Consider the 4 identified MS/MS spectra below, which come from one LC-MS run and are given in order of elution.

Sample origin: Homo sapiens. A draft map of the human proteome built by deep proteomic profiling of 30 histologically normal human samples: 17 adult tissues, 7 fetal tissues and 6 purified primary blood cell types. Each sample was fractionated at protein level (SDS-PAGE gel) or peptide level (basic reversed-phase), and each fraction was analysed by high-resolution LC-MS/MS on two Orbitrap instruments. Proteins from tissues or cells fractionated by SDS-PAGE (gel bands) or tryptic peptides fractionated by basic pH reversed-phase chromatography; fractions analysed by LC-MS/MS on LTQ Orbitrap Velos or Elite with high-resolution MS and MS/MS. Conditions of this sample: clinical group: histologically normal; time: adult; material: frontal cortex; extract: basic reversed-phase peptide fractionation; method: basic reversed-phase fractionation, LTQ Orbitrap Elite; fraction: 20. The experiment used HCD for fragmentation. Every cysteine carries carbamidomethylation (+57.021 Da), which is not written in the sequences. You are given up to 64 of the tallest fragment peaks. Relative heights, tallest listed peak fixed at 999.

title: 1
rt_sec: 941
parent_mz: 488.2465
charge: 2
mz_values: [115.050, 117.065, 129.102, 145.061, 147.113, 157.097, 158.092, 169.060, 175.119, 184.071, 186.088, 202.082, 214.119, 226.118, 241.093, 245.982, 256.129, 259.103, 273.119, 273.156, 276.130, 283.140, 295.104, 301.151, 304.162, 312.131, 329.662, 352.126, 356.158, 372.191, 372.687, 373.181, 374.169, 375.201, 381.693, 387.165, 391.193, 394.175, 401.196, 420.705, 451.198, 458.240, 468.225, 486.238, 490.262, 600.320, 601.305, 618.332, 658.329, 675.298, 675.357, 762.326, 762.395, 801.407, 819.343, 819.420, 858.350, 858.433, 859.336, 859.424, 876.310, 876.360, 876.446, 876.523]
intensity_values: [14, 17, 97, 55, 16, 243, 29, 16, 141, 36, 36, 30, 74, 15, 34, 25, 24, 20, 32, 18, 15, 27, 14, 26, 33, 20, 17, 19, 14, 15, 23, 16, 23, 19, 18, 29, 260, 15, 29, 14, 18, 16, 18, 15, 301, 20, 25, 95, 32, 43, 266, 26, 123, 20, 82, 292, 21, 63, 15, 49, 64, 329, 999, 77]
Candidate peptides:
  VGGSGQVSER [0.99]
Explained peaks:
129.102	a2
157.097	b2
158.092	y1-NH3
175.119	y1
184.071	int(GGS-H2O)
202.082	int(GGS)
214.119	b3
259.103	int(GGSG)
273.119	int(SGQ)
273.156	a4
283.140	b4-H2O
301.151	b4
304.162	y2
329.662	y6-NH3 2+
372.191	int(SGQV)
372.687	y7-H2O 2+
373.181	y3-H2O
374.169	y3-NH3
381.693	y7 2+
391.193	y3
401.196	y8-H2O 2+
468.225	b6-H2O
490.262	y4

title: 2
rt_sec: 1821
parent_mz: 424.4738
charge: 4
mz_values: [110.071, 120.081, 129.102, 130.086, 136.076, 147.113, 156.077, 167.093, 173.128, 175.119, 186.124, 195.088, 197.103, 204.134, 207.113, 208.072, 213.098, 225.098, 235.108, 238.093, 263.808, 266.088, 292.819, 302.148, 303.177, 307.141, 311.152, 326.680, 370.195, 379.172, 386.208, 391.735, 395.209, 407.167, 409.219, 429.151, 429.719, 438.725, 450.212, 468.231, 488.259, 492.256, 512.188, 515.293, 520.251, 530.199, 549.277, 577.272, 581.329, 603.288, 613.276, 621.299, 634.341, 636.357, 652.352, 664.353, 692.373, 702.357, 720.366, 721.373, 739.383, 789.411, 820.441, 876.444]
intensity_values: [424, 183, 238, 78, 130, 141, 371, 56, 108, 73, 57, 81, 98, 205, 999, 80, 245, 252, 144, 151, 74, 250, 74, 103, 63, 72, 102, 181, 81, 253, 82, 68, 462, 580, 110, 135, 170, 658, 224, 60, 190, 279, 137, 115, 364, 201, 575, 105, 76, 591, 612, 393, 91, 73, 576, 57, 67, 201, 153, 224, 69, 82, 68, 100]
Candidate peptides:
  (pyro)-QGTHITVVSHSRPVGH [0.99]
Explained peaks:
110.071	immonium H
156.077	y1
195.088	y2-H2O
197.103	int(SH-CO)
213.098	y2
225.098	int(SH)
263.808	y7 3+
292.819	y8 3+
302.148	b6-H2O 2+
311.152	b6 2+
326.680	y6 2+
379.172	a4
395.209	y7 2+
407.167	b4
409.219	y4
429.719	y8-H2O 2+
438.725	y8 2+
468.231	int(SHSR)
488.259	y9 2+
492.256	a5
520.251	b5
603.288	b6-H2O
621.299	b6
634.341	y6-H2O
652.352	y6
692.373	a7
702.357	b7-H2O
720.366	b7
789.411	y7
876.444	y8

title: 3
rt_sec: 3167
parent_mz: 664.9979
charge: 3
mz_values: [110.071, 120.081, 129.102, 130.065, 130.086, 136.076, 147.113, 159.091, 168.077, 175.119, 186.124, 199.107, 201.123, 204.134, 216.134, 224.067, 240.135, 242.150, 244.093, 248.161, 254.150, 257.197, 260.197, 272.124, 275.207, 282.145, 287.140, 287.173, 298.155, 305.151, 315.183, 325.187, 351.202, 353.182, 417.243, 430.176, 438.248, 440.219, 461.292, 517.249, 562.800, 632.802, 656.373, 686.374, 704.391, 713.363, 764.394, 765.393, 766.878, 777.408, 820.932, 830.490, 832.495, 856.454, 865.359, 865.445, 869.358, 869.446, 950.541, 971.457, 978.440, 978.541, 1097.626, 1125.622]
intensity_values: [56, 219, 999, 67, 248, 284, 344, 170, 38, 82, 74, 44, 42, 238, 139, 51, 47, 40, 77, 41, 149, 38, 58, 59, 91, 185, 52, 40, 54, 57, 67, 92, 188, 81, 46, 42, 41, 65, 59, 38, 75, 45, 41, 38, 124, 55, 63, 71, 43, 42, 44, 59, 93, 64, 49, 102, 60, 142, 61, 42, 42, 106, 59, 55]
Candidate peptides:
  (pyro)-QGLASKWDYEKNEWKK [0.90]
Explained peaks:
129.102	y1-H2O
130.086	y1-NH3
136.076	immonium Y
147.113	y1
159.091	immonium W
242.150	int(GLA)
254.150	a3
257.197	y2-H2O
275.207	y2
282.145	b3
287.173	int(ASK)
325.187	a4
353.182	b4
430.176	int(NEW)
440.219	b5
461.292	y3
562.800	y8 2+
686.374	y5-H2O

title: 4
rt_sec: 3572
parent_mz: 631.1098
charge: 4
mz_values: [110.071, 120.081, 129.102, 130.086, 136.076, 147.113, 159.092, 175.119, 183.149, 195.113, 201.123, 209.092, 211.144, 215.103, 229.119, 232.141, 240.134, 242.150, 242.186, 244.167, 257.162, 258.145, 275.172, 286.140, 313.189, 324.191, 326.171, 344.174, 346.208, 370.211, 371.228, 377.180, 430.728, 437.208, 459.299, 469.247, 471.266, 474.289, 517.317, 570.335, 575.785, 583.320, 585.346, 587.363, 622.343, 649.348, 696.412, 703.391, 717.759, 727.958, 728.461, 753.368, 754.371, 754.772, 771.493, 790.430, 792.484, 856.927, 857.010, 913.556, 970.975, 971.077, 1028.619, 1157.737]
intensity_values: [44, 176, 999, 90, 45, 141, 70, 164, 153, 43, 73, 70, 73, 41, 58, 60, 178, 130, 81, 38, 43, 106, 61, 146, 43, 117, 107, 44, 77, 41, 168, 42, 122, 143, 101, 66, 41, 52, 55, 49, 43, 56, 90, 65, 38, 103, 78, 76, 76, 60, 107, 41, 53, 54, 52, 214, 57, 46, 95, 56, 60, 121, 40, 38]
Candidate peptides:
  IKEPIDIEEGIKKEQALQLAQK [0.90]
Explained peaks:
129.102	y1-H2O
130.086	y1-NH3
147.113	y1
242.186	b2
257.162	y2-H2O
258.145	y2-NH3
275.172	y2
346.208	y3
371.228	b3
459.299	y4